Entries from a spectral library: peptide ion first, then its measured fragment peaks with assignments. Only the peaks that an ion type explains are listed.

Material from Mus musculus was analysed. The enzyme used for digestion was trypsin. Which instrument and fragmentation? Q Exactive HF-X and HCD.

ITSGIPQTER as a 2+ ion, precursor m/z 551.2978
84.045 5 immonium E-H2O
86.097 48 immonium L/I
101.071 4 immonium Q
102.055 3 immonium E
175.119 10 y1
187.144 27 a2
197.128 7 b2-H2O
215.139 20 b2
226.119 6 int(PQ)
228.097 4 int(TSG-H2O)
240.135 3 int(SGI-H2O)
246.107 5 int(TSG)
258.144 4 int(SGI)
284.159 4 b3-H2O
315.665 15 y5++
331.197 10 a4
341.181 9 b4-H2O
359.192 16 b4
405.209 3 y3
444.282 6 a5
472.275 3 b5
613.292 5 y5-NH3
630.320 100 y5
800.428 9 y7
887.456 33 y8
988.505 10 y9
Confidence: 99%

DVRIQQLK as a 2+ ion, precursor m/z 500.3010
72.081 13 immonium V
84.045 17 immonium Q-NH3
84.081 49 immonium K-NH3
86.097 86 immonium L/I
101.071 28 immonium Q
129.102 96 y1-H2O
130.087 51 y1-NH3
147.113 84 y1
187.108 28 a2
215.103 11 b2
242.187 6 y2-H2O
260.196 29 y2
306.678 20 b5++
370.707 13 b6++
442.788 100 y7++
484.292 10 b4
491.790 8 p-NH3++
612.346 26 b5
629.387 8 y5
712.415 8 a6
740.406 38 b6
825.498 14 a7
853.487 11 b7
Confidence: 99%